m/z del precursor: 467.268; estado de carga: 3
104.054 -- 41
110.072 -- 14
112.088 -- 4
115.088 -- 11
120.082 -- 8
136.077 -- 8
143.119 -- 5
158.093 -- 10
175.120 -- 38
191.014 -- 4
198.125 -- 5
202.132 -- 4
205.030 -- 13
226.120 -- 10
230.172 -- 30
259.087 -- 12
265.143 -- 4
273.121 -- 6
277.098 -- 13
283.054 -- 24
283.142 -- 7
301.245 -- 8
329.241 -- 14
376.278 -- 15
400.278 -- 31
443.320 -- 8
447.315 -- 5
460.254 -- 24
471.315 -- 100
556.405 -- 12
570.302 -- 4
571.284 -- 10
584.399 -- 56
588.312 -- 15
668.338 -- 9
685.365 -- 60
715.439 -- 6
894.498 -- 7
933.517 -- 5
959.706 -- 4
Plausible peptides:
1. [TMT6plex]-VAAIMPQGLDR (secure)
Formula: C58[13C]4H107N16[15N]O17S
Calculated mass: 1398.7856 Da
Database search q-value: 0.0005
Source protein: Aspartate aminotransferase family protein (aptA, Q0KEZ8)
Species: Cupriavidus necator
Residues the ladder does not order: G8-D10
Peak labels:
104.054 -- 41 imm(M)
110.072 -- 14 unassigned
112.088 -- 4 imm(R-NH3)
115.088 -- 11 unassigned
120.082 -- 8 unassigned
136.077 -- 8 unassigned
143.119 -- 5 unassigned
158.093 -- 10 y(1)-NH3
175.120 -- 38 y(1)
191.014 -- 4 unassigned
198.125 -- 5 internal PQ-CO
202.132 -- 4 unassigned
205.030 -- 13 unassigned
226.120 -- 10 internal PQ
230.172 -- 30 intact tag
259.087 -- 12 unassigned
265.143 -- 4 unassigned
273.121 -- 6 y(2)-NH3
277.098 -- 13 unassigned
283.054 -- 24 unassigned
283.142 -- 7 internal PQG
301.245 -- 8 a(1)
329.241 -- 14 b(1)
376.278 -- 15 unassigned
400.278 -- 31 b(2)
443.320 -- 8 a(3)
447.315 -- 5 unassigned
460.254 -- 24 y(4)
471.315 -- 100 b(3)
556.405 -- 12 a(4)
570.302 -- 4 y(5)-H2O
571.284 -- 10 y(5)-NH3
584.399 -- 56 b(4)
588.312 -- 15 y(5)
668.338 -- 9 y(6)-NH3
685.365 -- 60 y(6)
715.439 -- 6 b(5)
894.498 -- 7 unassigned
933.517 -- 5 unassigned
959.706 -- 4 unassigned

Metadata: Sample origin: Cupriavidus necator H16. Sample conditions: strain: H16; material: cells. The enzyme used for digestion was trypsin. The measurements were made on Q Exactive. Multiply charged fragments may be listed at their singly charged m/z, since the data were charge-deconvoluted.